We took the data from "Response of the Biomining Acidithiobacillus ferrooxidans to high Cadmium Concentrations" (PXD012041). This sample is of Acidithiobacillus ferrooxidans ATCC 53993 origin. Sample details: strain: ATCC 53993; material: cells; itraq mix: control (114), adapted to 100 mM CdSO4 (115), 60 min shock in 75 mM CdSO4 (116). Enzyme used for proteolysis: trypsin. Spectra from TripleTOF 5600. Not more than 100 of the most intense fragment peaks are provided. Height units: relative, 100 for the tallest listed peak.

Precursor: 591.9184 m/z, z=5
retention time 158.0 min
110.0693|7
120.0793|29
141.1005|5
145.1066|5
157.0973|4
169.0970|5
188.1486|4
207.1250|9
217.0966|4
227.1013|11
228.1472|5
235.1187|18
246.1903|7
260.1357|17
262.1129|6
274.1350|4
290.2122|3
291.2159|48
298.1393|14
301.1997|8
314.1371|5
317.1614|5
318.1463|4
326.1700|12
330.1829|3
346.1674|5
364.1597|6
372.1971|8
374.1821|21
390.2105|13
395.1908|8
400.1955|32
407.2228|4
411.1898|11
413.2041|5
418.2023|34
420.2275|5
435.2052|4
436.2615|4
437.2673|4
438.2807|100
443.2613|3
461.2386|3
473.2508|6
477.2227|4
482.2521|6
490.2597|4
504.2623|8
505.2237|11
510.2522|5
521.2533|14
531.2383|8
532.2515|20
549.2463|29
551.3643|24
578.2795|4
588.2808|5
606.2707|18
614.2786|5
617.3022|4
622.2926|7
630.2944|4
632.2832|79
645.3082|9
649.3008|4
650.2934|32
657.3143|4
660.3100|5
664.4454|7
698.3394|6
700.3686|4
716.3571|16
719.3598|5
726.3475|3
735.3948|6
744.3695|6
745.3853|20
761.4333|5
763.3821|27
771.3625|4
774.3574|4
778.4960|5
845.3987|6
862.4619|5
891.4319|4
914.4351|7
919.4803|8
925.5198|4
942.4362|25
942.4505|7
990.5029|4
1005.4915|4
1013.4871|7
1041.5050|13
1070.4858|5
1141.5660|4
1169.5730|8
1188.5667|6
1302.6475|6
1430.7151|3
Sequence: (itraq4)-DGTMTLVGAPAEPHPSPEVFNLIFK(itraq4)
Assignment confidence: 99%
Modified residues: an iTRAQ 4-plex tag on the N-terminus and an iTRAQ 4-plex tag on K25
Theoretical neutral mass: 2954.5456 Da
Precursor error: +3.4 ppm
Intensity explained: 63%
Cleavages seen: 14 of 24
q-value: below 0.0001
Neutral mass: 2954.556 Da
Order not shown by the fragments: P10-F20
Ions assigned:
291.22,y1
438.28,y2
551.36,y3
664.45,y4
778.50,y5
260.14,b1
317.16,b2
418.20,b3
549.25,b4
650.29,b5
763.38,b6
862.46,b7
919.48,b8
990.50,b9
400.20,b3-H2O
531.24,b4-H2O
632.28,b5-H2O
390.21,a3
521.25,a4
141.10,int(AP-CO)
157.10,int(VG)
169.10,int(AP)
207.13,int(PH-CO)
227.10,int(EP)
235.12,int(PH)
298.14,int(PAE)
314.14,int(SPE)
326.17,int(PEV)
364.16,int(EPH)
395.19,int(PAEP)
411.19,int(PSPE)
413.20,int(SPEV)
510.25,int(PSPEV)
532.25,int(PAEPH)
700.37,int(PEVFNL)
110.07,imm. H
120.08,imm. F